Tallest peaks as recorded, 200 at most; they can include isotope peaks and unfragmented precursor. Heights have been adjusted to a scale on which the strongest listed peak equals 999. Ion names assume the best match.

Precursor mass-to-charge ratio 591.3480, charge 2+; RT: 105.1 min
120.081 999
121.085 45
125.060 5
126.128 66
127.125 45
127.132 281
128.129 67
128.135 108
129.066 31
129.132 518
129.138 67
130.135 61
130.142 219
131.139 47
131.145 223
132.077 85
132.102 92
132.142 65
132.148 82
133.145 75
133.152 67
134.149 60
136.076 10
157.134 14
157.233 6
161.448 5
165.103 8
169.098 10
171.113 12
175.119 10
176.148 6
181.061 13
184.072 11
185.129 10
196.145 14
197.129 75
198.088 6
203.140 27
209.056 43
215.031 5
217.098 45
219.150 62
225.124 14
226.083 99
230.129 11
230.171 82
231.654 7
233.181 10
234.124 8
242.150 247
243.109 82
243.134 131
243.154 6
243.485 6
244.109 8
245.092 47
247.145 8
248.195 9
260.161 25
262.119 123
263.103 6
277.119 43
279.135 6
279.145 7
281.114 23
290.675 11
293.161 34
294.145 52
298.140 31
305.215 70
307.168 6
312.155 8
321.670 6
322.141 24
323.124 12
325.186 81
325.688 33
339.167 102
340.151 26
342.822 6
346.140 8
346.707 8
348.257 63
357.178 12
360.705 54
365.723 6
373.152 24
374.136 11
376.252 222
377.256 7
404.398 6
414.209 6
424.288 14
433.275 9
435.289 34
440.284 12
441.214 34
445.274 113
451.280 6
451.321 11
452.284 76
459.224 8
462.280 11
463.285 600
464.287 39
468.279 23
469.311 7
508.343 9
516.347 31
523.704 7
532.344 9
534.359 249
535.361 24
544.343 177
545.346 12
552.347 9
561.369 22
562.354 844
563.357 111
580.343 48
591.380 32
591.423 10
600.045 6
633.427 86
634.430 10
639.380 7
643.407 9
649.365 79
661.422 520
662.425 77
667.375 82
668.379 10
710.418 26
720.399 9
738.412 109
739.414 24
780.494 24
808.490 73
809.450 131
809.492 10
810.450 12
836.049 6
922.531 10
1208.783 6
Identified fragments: y2 = 260.161, b1 = 376.252, b2 = 463.285, b3 = 562.354, b4 = 661.422, b5 = 808.490, b6 = 922.531, y2-18 = 242.150, y2-17 = 243.134, y3-17 = 357.178, b2-18 = 445.274, b3-18 = 544.343, b4-18 = 643.407, a1 = 348.257, a2 = 435.289, a3 = 534.359, a4 = 633.427, a5 = 780.494, VF-28 internal = 219.150, FN-28 internal = 234.124, NQ internal = 243.109, VF internal = 247.145, FN internal = 262.119, imm F = 120.081, whole tag = 305.215, tag reporter = 126.128, tag reporter = 127.125, tag reporter = 127.132, tag reporter = 128.129, tag reporter = 128.135, tag reporter = 129.132, tag reporter = 129.138, tag reporter = 130.135, tag reporter = 130.142, tag reporter = 131.139, tag reporter = 131.145, tag reporter = 132.142, tag reporter = 132.148, tag reporter = 133.145, tag reporter = 133.152, tag reporter = 134.149, imm F iso1 = 121.085, y2-18 iso1 = 243.154, b1 iso1 = 377.256, b2 iso1 = 464.287, a3 iso1 = 535.361, b3-18 iso1 = 545.346, b3 iso1 = 563.357, a4 iso1 = 634.430, b4 iso1 = 662.425, b5 iso1 = 809.492
Best hit: [+304.2071]-ASVVFNQL
Match confidence: 0.95
Monoisotopic mass: 1180.6777 Da
Precursor error: +3.2 ppm
Explained intensity: 75%
Cleavages seen: 6 of 7
Protein match: Olfactory marker protein (Omp, P08523)
Neutral mass: 1180.681 Da
Residues whose order the peaks leave open: Q7-L8

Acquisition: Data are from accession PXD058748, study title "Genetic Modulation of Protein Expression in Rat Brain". Source species: Rattus norvegicus. Experimental condition: material: whole brain. Digestion enzyme: trypsin. MS2 spectra: HCD, acquired on Orbitrap Fusion.